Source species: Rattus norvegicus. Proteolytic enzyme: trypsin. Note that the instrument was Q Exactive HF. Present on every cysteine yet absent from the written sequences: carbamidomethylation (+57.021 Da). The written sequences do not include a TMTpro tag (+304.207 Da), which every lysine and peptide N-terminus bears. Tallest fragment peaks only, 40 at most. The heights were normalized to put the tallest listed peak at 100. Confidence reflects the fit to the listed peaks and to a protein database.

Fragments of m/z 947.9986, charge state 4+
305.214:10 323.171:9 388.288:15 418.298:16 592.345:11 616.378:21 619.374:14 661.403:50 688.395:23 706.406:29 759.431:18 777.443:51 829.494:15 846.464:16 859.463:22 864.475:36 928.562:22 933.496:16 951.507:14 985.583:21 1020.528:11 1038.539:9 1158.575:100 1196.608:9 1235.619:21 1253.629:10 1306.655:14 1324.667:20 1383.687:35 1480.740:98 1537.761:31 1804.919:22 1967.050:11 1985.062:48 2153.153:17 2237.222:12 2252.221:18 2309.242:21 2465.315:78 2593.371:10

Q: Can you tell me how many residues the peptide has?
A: Residues: 32.

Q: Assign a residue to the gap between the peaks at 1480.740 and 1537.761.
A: The peaks are 57.021 apart, matching glycine (G) with residue mass 57.021.

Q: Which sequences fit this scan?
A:
  ISNSASSSGTGAPMKPAVGPPQPSDQDTLVQR	99%

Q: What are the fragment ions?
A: 305.214 tag ion, 323.171 int(PPQ), 418.298 b1, 616.378 y5, 619.374 b3, 661.403 int(PMK), 688.395 b4-H2O, 706.406 b4, 759.431 b5-H2O, 777.443 b5, 829.494 int(PMKPA), 846.464 b6-H2O, 859.463 y7, 864.475 b6, 928.562 int(PMKPAV), 933.496 b7-H2O, 951.507 b7, 1020.528 b8-H2O, 1038.539 b8, 1158.575 y10, 1196.608 b10, 1235.619 b11-H2O, 1253.629 b11, 1306.655 b12-H2O, 1324.667 b12, 1383.687 y12, 1480.740 y13, 1537.761 y14, 1804.919 y17, 1967.050 b15-H2O, 1985.062 b15, 2153.153 b17, 2237.222 y18, 2252.221 b18, 2309.242 b19, 2465.315 y20, 2593.371 y22